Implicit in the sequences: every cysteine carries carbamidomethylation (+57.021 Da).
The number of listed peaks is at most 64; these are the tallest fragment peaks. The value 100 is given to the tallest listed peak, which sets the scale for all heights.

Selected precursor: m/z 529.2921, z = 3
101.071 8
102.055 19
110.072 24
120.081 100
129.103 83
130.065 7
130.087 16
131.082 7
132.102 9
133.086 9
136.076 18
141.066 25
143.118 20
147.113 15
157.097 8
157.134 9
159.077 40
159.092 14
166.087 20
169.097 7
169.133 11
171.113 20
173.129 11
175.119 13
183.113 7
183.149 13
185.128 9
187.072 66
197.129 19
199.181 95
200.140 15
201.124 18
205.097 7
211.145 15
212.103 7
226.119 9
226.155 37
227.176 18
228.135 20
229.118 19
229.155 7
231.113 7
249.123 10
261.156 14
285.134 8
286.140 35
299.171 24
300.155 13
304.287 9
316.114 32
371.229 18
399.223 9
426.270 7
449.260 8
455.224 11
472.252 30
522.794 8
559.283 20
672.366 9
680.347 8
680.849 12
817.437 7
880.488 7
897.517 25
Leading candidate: LLGEEFPKISPNNK
Reliability: secure, 99%
Molecular formula: C72H116N18O22
Backbone bonds with an ion: 8 of 13
Precursor neutral mass: 1584.854 Da
Fragment assignments:
ion	m/z
imm F	120.08
a2	199.18
y1-H2O	129.10
int GEE	316.11
y4	472.25
y8	897.52
y5	559.28
imm E	102.06
b2	227.18
y1-NH3	130.09
y1	147.11
y2	261.16
int LGE	300.16
y12^2 isotope	680.85
y4-NH3	455.22
y6	672.37
y8^2	449.26
y12^2	680.35
y9^2	522.79
int PKIS	426.27
y2^2	131.08
y8-NH3	880.49

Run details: The sample was prepared from Macrostomum lignano. Experimental condition: strain: DV1. The peptides come from proteins digested with trypsin. The mass spectrometer used was Q Exactive, with HCD as the fragmentation method.